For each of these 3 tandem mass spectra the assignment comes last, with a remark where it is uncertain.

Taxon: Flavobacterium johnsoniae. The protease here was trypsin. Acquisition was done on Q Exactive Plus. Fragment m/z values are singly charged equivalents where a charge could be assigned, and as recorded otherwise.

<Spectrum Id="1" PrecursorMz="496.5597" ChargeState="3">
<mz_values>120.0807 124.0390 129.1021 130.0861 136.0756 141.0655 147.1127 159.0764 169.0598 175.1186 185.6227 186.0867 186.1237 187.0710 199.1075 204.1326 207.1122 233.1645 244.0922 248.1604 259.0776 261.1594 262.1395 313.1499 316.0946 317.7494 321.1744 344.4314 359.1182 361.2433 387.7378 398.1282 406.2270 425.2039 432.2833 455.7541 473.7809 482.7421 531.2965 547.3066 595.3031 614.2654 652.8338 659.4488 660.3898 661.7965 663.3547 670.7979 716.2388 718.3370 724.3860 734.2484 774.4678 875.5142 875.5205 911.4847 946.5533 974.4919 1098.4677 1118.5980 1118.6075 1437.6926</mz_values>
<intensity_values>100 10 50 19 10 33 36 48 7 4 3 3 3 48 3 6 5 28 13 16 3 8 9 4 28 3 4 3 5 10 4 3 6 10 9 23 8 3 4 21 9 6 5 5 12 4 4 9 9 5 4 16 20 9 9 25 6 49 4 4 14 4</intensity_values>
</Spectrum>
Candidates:
- FGGKDTDGDGIYDK: highly likely, 90%
Bond coverage: 6 of 13; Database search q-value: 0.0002
Peaks accounted for: {"120.0807": "imm. F", "129.1021": "y1-18", "130.0861": "y1-17", "136.0756": "imm. Y", "147.1127": "y1", "262.1395": "y2", "425.2039": "y3", "595.3031": "y5", "661.7965": "y13-18^2+", "670.7979": "y13^2+", "1098.4677": "y10"}

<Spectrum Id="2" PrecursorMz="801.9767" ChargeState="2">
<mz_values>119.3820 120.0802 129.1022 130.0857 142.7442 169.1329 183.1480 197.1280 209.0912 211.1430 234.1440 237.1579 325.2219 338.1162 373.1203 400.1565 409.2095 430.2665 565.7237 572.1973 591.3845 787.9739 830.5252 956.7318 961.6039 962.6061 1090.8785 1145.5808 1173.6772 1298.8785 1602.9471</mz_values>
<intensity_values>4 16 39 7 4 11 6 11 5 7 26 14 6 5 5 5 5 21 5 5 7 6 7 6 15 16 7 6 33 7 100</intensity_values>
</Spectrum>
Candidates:
- KLNPETTLFLIVSK: about even, 60%
Peaks accounted for: {"120.0802": "imm. F", "129.1022": "y1-18", "130.0857": "y1-17", "234.1440": "y2", "1602.9471": "prec"}

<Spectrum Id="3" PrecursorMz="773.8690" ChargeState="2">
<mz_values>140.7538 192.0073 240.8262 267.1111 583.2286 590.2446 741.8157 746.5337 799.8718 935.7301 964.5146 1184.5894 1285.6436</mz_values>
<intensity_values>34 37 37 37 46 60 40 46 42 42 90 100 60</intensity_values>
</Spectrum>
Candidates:
- NM(+15.99)TGYSANLISGFR: about even, 60%
Peaks accounted for: {"583.2286": "b5", "964.5146": "y9", "1184.5894": "y11", "1285.6436": "y12"}